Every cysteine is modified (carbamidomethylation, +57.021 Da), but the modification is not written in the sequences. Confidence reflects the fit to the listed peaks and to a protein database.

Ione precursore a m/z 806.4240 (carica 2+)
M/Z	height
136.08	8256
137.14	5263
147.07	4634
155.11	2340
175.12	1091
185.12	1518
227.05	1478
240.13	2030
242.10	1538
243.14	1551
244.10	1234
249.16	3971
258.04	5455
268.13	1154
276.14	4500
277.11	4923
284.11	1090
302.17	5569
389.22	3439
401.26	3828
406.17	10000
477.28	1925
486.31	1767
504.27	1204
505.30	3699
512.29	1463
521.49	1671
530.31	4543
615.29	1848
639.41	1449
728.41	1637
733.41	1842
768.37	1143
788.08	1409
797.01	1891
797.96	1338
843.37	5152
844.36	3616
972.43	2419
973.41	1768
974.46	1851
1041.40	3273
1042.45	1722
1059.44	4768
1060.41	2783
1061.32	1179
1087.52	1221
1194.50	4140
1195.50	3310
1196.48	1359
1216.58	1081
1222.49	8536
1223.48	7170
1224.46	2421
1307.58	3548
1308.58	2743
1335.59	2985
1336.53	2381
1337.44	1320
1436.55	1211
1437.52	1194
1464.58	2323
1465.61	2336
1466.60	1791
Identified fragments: 155.11 y1; 242.10 y2; 389.22 y3; 504.27 y4; 733.41 y6; 974.46 y8; 1087.52 y9; 1216.58 y10; 268.13 b2; 486.31 y4-H2O; 615.29 y5-NH3; 240.13 a2
Peptide call: K[+8.0142]MQELLQTQDFSK[+8.0142]
Confidence: near certain
PTMs: a heavy SILAC label on K1 and a heavy SILAC label on K13; Calculated mass: 1610.8309 Da; Explained intensity: 12%; Source protein: EH domain-containing protein 1 (EHD1, Q9H4M9); Protein's organism: Homo sapiens; Neutral mass: 1610.833 Da

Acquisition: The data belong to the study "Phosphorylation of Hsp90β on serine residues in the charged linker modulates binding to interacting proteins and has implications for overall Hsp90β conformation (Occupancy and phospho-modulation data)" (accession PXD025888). This one is from Homo sapiens. Which instrument? Orbitrap Fusion. Fragment masses are of low resolution, good to about 0.5 m/z.